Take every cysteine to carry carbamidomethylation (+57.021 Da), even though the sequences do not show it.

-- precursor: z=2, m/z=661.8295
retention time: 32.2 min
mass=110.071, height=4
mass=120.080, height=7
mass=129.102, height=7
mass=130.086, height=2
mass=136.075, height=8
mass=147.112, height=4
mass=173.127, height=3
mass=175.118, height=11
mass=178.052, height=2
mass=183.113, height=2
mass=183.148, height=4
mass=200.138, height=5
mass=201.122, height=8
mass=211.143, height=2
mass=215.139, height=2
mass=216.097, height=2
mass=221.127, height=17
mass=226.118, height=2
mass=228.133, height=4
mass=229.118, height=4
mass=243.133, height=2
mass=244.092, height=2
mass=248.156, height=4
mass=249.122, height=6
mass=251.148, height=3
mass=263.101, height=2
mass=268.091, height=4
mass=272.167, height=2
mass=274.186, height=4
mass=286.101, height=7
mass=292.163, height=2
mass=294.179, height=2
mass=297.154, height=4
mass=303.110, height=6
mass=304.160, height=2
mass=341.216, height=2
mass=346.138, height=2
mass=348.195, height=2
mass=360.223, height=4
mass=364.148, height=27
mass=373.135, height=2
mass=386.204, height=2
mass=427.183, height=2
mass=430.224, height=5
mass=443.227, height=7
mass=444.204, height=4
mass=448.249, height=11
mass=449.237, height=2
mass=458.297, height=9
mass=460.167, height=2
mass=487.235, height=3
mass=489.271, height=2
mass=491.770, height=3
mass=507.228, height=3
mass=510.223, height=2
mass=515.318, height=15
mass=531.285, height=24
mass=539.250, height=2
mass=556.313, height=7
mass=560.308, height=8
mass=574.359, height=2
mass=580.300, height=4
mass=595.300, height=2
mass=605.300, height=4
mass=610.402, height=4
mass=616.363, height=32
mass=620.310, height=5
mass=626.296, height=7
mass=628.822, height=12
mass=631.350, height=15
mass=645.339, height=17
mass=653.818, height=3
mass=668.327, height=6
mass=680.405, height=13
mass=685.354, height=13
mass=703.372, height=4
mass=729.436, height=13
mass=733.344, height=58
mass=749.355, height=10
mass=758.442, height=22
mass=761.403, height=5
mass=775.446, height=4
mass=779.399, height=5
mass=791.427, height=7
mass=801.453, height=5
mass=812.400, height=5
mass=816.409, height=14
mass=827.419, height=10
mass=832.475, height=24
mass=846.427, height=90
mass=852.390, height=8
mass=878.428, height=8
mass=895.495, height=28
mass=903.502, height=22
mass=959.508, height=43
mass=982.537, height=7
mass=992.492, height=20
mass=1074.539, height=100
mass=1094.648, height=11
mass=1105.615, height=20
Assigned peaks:
- 175.118: y1
- 274.186: y2
- 531.285: y4
- 733.344: y6
- 846.427: y7
- 959.508: y8
- 1074.539: y9
- 249.122: b2
- 364.148: b3
- 386.204: y3-NH3
- 346.138: b3-H2O
- 221.127: a2
- 373.135: int(DQE)
- 444.204: int(LSDQ)
- 460.167: int(SDQE)
- 489.271: int(FDIL)
- 120.080: F immonium
Putative peptide: TFDILSDQEVR (0.99)
Molecular formula: C57H91N15O21; Theoretical neutral mass: 1321.6514 Da; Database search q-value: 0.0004; Source protein: Glutaredoxin (PPAR00522_LOCUS16076, A0A7S0VBN1); Precursor neutral mass: 1321.644 Da; Residues whose order the peaks leave open: T1-F2, S6-D7, Q8-E9

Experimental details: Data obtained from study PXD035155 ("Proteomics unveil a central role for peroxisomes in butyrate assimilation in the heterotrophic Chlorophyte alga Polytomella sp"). Source species: Polytomella sp. SAG 198.80. Conditions of this sample: strain: SAG 198.80; material: cells; medium: HAP medium with acetate (1 gC/L); time: exponential growth phase. Digestion enzyme: trypsin. Acquisition instrument: Q Exactive HF.